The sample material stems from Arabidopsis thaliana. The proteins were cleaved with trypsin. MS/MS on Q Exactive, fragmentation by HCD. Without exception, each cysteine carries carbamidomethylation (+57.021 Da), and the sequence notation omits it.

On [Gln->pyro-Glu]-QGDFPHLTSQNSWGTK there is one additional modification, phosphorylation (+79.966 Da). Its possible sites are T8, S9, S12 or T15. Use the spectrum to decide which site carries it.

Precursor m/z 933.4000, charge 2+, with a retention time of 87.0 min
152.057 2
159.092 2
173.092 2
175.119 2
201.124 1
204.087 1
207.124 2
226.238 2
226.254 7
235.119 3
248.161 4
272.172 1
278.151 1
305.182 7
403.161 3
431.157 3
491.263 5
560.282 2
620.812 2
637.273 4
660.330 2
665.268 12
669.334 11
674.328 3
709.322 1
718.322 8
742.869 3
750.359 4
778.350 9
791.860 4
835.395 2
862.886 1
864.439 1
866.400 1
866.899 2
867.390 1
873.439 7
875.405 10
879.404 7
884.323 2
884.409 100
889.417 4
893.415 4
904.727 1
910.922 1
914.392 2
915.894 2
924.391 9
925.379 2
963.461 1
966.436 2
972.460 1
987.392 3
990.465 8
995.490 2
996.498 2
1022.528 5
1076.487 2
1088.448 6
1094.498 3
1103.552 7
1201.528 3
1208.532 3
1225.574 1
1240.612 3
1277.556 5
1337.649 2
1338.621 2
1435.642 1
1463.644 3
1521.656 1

[Gln->pyro-Glu]-QGDFPHLTSQNS[Phospho]WGTK, with S12 as the site. Supporting ion data: b9 at 966.436, b10 at 1094.498 and b11 at 1208.532. Fit: S12, not S9. Ion(s) y2 at 248.161, y3 at 305.182 and y4 at 491.263: match for S12, no match for T15. Supporting ion data: b8 at 879.404, b10 at 1094.498 and b11 at 1208.532. Fit: S12, not T8.

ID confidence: 0.99
Ion assignments:
mz,ion
159.092,Imm-W
207.124,PH-CO internal
235.119,PH internal
248.161,y2
305.182,y3
403.161,a4
431.157,b4
491.263,y4
560.282,y5-H3PO4
620.812,y11-H3PO4^2
637.273,a6
665.268,b6
669.334,y12-H3PO4^2
674.328,y6-H3PO4
709.322,y12-H2O^2
718.322,y12^2
742.869,y13-H3PO4^2
750.359,a7
778.350,b7
791.860,y13^2
879.404,b8
884.409,p-H3PO4^2
889.417,y8-H3PO4
924.391,p-H2O^2
966.436,b9
987.392,y8
990.465,y9-H3PO4
1076.487,b10-H2O
1088.448,y9
1094.498,b10
1103.552,y10-H3PO4
1201.528,y10
1208.532,b11
1240.612,y11-H3PO4
1277.556,b12-H3PO4
1337.649,y12-H3PO4
1435.642,y12
1463.644,b13-H3PO4